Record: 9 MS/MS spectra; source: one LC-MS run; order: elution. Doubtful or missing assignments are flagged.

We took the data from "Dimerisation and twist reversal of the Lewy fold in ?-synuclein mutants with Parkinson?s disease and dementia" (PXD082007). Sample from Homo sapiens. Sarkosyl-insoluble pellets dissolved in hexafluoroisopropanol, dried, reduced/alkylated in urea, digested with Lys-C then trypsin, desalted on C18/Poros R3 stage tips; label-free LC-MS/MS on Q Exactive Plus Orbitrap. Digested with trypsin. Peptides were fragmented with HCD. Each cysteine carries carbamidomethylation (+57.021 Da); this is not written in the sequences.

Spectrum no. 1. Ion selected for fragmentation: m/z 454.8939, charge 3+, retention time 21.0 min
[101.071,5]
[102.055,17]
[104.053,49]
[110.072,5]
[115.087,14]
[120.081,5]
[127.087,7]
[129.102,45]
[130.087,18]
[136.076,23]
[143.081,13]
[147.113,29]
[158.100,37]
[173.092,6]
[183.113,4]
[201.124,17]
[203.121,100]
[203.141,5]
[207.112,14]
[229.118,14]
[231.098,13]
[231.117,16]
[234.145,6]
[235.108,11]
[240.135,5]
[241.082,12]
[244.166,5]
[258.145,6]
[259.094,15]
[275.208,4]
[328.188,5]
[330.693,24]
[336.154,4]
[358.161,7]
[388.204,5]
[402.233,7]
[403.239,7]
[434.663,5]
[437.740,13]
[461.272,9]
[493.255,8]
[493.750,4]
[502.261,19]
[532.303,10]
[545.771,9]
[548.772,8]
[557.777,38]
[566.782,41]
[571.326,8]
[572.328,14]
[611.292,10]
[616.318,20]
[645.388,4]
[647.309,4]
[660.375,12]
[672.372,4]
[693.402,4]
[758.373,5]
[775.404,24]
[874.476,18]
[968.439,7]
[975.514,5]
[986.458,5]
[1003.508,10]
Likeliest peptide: MVEEVDGRATQK
Confidence: confident
Elemental formula: C55H95N17O21S
Calculated mass: 1361.6609 Da
Cleavages seen: 7 of 11
Protein match: Receptor-type tyrosine-protein phosphatase delta (PTPRD, P23468)
Organism: Homo sapiens
Neutral mass: 1361.660 Da
Residues the ladder does not order: G7-Q11
Peak labels: 203.121 a2, 104.053 imm M, 129.102 y1-H2O, 566.782 y10^2+, 557.777 y10-H2O^2+, 147.113 y1, 330.693 y6^2+, 775.404 y7, 616.318 y11^2+, 502.261 y9^2+, 874.476 y8, 130.087 y1-NH3, 201.124 int. VE-CO, 102.055 imm E, 231.117 b2, 259.094 int. EE, 229.118 int. VE, 231.098 int. EE-CO, 437.740 y8^2+, 660.375 y6, 241.082 int. EE-H2O, 1003.508 y9, 493.255 y9-H2O^2+, 358.161 int. VEE, 173.092 int. AT, 258.145 y2-NH3, 758.373 y7-NH3, 388.204 y7^2+, 101.071 imm Q, 493.750 y9-NH3^2+

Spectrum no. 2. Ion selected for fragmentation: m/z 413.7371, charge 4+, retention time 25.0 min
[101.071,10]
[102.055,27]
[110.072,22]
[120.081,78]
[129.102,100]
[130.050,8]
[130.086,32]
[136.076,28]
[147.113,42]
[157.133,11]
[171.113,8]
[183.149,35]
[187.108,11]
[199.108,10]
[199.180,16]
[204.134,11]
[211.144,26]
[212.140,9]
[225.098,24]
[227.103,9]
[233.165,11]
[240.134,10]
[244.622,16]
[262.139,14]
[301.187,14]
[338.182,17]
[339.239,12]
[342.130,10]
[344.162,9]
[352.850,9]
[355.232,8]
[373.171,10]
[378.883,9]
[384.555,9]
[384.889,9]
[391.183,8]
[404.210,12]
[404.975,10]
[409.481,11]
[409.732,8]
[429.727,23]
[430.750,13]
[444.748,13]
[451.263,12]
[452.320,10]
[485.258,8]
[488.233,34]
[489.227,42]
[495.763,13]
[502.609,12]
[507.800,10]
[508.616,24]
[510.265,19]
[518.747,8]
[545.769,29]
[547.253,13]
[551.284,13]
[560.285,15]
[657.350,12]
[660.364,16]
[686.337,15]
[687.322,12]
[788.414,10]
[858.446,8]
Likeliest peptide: KPLLEEKKPTPEDK
Confidence: confident
Elemental formula: C74H126N18O24
Calculated mass: 1650.9192 Da
Cleavages seen: 8 of 13
Protein match: Protein piccolo (PCLO, Q9Y6V0)
Organism: Homo sapiens
Neutral mass: 1650.919 Da
Residues the ladder does not order: P2-L3, E5-K8, P9-T10
Peak labels: 129.102 y1-H2O, 147.113 y1, 488.233 y4, 130.086 y1-NH3, 102.055 imm E, 508.616 y13^3+, 244.622 y4^2+, 686.337 y6, 262.139 y2, 339.239 b3, 657.350 y11^2+, 502.609 b13^3+, 409.481 parent-NH3^4+, 452.320 b4, 373.171 y3-H2O, 342.130 int. PED, 485.258 int. LLEE, 391.183 y3, 409.732 parent-NH3^4+ 13C

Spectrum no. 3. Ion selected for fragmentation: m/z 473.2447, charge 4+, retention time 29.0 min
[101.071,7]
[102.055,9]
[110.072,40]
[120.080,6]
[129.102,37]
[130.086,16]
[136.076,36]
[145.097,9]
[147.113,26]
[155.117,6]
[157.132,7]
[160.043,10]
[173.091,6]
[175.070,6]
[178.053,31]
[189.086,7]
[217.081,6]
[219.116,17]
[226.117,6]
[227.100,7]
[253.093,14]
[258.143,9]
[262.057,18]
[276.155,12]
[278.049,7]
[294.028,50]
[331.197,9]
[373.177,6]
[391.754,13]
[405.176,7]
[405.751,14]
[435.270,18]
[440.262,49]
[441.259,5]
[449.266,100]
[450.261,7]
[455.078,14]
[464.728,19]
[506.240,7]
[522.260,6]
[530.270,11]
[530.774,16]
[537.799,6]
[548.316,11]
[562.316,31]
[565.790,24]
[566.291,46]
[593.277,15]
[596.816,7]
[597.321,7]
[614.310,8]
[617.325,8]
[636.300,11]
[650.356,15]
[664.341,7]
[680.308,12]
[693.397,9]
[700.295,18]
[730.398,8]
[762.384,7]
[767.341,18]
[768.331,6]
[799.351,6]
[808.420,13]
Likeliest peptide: RSRLTPVSPESSSTEEK
Confidence: confident
Elemental formula: C77H132N24O31
Calculated mass: 1888.9490 Da
Cleavages seen: 7 of 16
Protein match: Sequestosome-1 (SQSTM1, Q13501)
Organism: Homo sapiens
Neutral mass: 1888.950 Da
Residues the ladder does not order: R1-V7, P9-E10, S13-E15
Peak labels: 449.266 b8^2+, 440.262 b8-H2O^2+, 129.102 y1-H2O, 562.316 b10^2+, 147.113 y1, 767.341 y7, 130.086 y1-NH3, 593.277 y5, 405.751 b7^2+, 680.308 y6, 276.155 y2, 102.055 imm E, 258.143 y2-H2O, 597.321 b11-NH3^2+

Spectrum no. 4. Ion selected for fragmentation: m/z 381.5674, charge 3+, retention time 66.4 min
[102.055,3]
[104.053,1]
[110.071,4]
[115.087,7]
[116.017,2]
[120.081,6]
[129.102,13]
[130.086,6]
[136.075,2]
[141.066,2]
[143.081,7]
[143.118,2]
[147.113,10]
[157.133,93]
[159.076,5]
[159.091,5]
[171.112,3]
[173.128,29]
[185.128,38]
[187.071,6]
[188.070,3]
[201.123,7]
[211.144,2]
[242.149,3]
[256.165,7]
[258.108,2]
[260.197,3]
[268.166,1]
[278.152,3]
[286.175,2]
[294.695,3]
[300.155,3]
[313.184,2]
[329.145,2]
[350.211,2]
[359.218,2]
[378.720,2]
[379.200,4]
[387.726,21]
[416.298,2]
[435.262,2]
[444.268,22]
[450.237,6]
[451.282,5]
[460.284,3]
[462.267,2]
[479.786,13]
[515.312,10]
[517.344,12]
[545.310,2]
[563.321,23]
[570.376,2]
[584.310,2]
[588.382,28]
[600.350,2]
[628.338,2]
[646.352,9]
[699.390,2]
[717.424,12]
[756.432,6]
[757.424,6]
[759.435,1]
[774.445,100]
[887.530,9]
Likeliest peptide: LAAIGEATRLK
Confidence: confident
Elemental formula: C50H91N15O15
Calculated mass: 1141.6819 Da
Cleavages seen: 9 of 10
Protein match: Plectin (PLEC, Q15149)
Organism: Homo sapiens
Neutral mass: 1141.680 Da
Residues the ladder does not order: L1-A2
Peak labels: 774.445 y7, 157.133 a2, 185.128 b2, 588.382 y5, 444.268 y8^2+, 387.726 y7^2+, 479.786 y9^2+, 129.102 y1-H2O, 517.344 y4, 717.424 y6, 147.113 y1, 887.530 y8, 256.165 b3, 115.087 int. AA-CO, 143.081 int. AA, 757.424 y7-NH3, 130.086 y1-NH3, 756.432 y7-H2O, 187.071 int. GE, 159.076 int. GE-CO, 242.149 int. AIG, 171.112 int. IG, 102.055 imm E, 294.695 y5^2+, 260.197 y2, 300.155 int. IGE, 350.211 y6-H2O^2+, 416.298 y3, 258.108 int. GEA, 313.184 int. AAIG, 143.118 int. IG-CO, 435.262 y8-H2O^2+, 570.376 y5-H2O, 378.720 y7-H2O^2+, 359.218 y6^2+

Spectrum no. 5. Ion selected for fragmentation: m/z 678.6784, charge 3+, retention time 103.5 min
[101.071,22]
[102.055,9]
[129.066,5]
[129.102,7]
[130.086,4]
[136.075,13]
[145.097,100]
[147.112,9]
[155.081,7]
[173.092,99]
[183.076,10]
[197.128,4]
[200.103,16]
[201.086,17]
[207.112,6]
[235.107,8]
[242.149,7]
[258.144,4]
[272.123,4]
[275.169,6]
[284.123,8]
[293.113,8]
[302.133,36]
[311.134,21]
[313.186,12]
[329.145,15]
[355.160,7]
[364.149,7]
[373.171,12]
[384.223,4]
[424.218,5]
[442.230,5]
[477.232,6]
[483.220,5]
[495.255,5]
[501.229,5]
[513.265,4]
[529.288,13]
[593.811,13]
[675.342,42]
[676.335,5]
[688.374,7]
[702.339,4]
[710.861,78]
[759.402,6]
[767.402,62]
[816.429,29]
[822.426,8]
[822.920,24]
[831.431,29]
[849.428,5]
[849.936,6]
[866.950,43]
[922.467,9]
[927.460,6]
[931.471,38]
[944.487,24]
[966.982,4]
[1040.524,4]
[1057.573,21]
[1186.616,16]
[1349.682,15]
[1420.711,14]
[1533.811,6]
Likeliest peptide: TAEAQLAYELQGAREQQK
Confidence: confident
Elemental formula: C86H140N26O31
Calculated mass: 2033.0178 Da
Cleavages seen: 15 of 17
Protein match: Flotillin-2 (FLOT2, Q14254)
Organism: Homo sapiens
Neutral mass: 2033.013 Da
Residues the ladder does not order: R14-Q16
Peak labels: 145.097 a2, 173.092 b2, 710.861 y12^2+, 767.402 y13^2+, 866.950 y15^2+, 675.342 y11^2+, 931.471 y16^2+, 302.133 b3, 816.429 y7, 831.431 y14^2+, 822.920 y14-NH3^2+, 944.487 y8, 101.071 imm Q, 311.134 int. EAQ-H2O, 1057.573 y9, 201.086 int. AE, 1186.616 y10, 200.103 int. AQ, 1349.682 y11, 329.145 int. EAQ, 1420.711 y12, 136.075 imm Y, 529.288 y9^2+, 593.811 y10^2+, 313.186 int. AQL, 373.171 b4, 183.076 int. AE-H2O, 102.055 imm E, 147.112 y1, 922.467 y16-H2O^2+, 293.113 int. YE, 235.107 int. AY, 284.123 b3-H2O, 822.426 y14-H2O^2+, 364.149 int. AYE, 242.149 int. QL, 355.160 b4-H2O, 688.374 y5, 155.081 b2-H2O, 129.102 y1-H2O, 477.232 int. LAYE, 207.112 int. AY-CO, 759.402 y6, 927.460 y8-NH3, 275.169 y2, 1533.811 y13, 129.066 int. GA, 501.229 b5, 442.230 int. EAQL, 483.220 b5-H2O, 258.144 y2-NH3, 966.982 y17^2+, 272.123 int. AEA, 384.223 int. AQLA, 130.086 y1-NH3

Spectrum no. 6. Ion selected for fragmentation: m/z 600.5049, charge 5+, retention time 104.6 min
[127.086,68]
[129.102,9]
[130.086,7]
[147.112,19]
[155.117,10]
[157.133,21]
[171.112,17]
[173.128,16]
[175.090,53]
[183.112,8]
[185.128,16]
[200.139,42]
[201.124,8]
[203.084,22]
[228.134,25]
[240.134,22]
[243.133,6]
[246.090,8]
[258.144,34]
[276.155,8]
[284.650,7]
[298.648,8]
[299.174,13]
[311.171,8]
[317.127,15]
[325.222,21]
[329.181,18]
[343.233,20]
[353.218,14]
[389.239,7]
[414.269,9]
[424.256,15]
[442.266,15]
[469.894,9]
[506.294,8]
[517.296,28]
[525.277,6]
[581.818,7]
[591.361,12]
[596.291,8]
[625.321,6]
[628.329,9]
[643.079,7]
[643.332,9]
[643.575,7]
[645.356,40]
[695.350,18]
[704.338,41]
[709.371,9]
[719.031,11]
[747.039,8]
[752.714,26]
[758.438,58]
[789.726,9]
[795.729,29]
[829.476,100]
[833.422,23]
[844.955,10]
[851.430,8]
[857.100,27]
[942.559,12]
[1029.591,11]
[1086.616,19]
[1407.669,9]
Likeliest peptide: AMNLALETAAAQRHLPESQSSSVRTSDK
Confidence: probable
Elemental formula: C123H208N40O45S
Calculated mass: 2997.4938 Da
Cleavages seen: 12 of 27
Protein match: Disks large-associated protein 2 (DLGAP2, Q9P1A6)
Organism: Homo sapiens
Neutral mass: 2997.488 Da
Residues the ladder does not order: A1-M2, A10-L15, E17-T25, S26-D27
Peak labels: 175.090 y3^2+, 704.338 y13^2+, 795.729 y22^3+, 857.100 y24^3+, 752.714 y21^3+, 833.422 y23^3+, 203.084 b2, 147.112 y1, 695.350 y19^3+, 317.127 b3, 719.031 y20^3+, 844.955 b16^2+, 469.894 y13^3+, 1407.669 y13, 129.102 y1-H2O, 130.086 y1-NH3

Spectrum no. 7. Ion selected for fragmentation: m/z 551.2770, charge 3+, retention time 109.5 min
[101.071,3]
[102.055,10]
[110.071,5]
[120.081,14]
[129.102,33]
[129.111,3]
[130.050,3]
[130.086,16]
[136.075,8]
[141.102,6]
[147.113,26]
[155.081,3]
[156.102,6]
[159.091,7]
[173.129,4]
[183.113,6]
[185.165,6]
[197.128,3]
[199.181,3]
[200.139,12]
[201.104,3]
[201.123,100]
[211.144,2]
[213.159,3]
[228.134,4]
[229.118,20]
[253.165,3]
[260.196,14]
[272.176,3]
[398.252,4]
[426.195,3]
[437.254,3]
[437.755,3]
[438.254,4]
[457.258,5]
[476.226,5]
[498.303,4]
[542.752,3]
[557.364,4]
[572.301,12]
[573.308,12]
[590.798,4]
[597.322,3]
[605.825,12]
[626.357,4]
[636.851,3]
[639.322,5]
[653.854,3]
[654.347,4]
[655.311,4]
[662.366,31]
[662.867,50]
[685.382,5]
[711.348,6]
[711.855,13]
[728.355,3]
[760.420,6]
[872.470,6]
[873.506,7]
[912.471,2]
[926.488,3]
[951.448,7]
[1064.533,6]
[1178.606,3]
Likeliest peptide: GTSALSALLEM[+15.9949]EASQK
Confidence: possible
Neutral mass: 1650.809 Da
Peak labels: 129.102 y1-H2O, 147.113 y1, 130.086 y1-NH3, 102.055 imm E, 951.448 y8, 1064.533 y9, 476.226 y8^2+, 101.071 imm Q

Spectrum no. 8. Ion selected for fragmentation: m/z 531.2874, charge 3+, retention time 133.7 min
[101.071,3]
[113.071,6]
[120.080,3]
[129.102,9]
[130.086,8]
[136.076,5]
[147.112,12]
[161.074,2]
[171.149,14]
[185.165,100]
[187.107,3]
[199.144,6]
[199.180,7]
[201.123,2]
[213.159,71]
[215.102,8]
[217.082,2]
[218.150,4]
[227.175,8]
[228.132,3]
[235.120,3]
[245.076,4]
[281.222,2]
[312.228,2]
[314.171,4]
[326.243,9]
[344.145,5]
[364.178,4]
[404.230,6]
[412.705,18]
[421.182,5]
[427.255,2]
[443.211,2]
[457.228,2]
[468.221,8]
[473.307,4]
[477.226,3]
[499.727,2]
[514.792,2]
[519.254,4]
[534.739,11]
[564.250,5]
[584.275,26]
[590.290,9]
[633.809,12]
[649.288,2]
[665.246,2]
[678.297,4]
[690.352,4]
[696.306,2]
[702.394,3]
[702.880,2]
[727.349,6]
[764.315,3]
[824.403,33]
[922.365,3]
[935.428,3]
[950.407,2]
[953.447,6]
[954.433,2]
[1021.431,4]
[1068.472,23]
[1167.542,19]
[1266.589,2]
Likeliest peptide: VLLVVDEPHADWAK
Confidence: confident
Elemental formula: C74H114N18O21
Calculated mass: 1590.8406 Da
Cleavages seen: 12 of 13
Protein match: Synapsin-2 (SYN2, Q92777)
Organism: Homo sapiens
Neutral mass: 1590.840 Da
Residues the ladder does not order: V1-L2
Peak labels: 185.165 a2, 213.159 b2, 824.403 y7, 584.275 y10^2+, 1068.472 y9, 1167.542 y10, 412.705 y7^2+, 171.149 int. VV-CO, 147.112 y1, 633.809 y11^2+, 534.739 y9^2+, 326.243 b3, 129.102 y1-H2O, 590.290 y5, 227.175 int. LL, 468.221 y8-H2O^2+, 130.086 y1-NH3, 215.102 int. VD, 199.180 int. LL-CO, 404.230 y3, 953.447 y8, 727.349 y6, 199.144 int. VV, 421.182 int. PHAD, 344.145 int. VDE, 314.171 int. VVD, 690.352 y12^2+, 245.076 int. DE, 519.254 y4, 364.178 y6^2+, 218.150 y2, 678.297 int. PHADWA, 235.120 int. PH, 477.226 y8^2+, 935.428 y8-H2O, 187.107 int. VD-CO, 312.228 int. LVV, 201.123 y2-NH3, 443.211 int. VVDE, 217.082 int. DE-CO, 427.255 int. LVVD

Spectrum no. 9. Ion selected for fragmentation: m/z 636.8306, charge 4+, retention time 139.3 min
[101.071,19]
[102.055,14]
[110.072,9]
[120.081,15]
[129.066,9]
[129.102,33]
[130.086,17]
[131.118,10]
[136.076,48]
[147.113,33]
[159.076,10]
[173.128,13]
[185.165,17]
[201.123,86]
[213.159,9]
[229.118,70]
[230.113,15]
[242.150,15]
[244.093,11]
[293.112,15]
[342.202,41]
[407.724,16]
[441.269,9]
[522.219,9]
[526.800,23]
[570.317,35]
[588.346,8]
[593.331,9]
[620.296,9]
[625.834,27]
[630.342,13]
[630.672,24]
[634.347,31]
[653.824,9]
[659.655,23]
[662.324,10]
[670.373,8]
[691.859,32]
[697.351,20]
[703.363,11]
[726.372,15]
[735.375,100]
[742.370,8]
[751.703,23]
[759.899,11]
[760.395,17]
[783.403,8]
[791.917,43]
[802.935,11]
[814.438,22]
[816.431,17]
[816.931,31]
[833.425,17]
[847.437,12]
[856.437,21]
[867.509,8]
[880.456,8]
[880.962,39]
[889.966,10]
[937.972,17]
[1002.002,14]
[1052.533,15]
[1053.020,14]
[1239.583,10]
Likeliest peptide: DLLVTGAYEISDQSGGAGGLRSHLK
Confidence: confident
Elemental formula: C109H178N32O38
Calculated mass: 2543.2980 Da
Cleavages seen: 14 of 24
Protein match: Transmembrane emp24 domain-containing protein 10 (TMED10, P49755)
Organism: Homo sapiens
Neutral mass: 2543.293 Da
Residues the ladder does not order: D1-L2, G6-A7, G15-A17, G18-L24
Peak labels: 735.375 y15^2+, 201.123 a2, 229.118 b2, 136.076 imm Y, 791.917 y16^2+, 342.202 b3, 570.317 y12^2+, 129.102 y1-H2O, 147.113 y1, 691.859 y14^2+, 634.347 y13^2+, 625.834 y13-NH3^2+, 526.800 y11^2+, 856.437 y17^2+, 101.071 imm Q, 185.165 int. LV-CO, 130.086 y1-NH3, 937.972 y18^2+, 293.112 int. YE, 230.113 int. TGA, 1052.533 y21^2+, 726.372 y15-H2O^2+, 1002.002 y20^2+, 102.055 imm E, 847.437 y17-H2O^2+, 244.093 int. DQ, 159.076 int. TG, 213.159 int. LV, 441.269 b4, 129.066 int. GA, 110.072 imm H, 670.373 b7, 867.509 y8, 783.403 y16-NH3^2+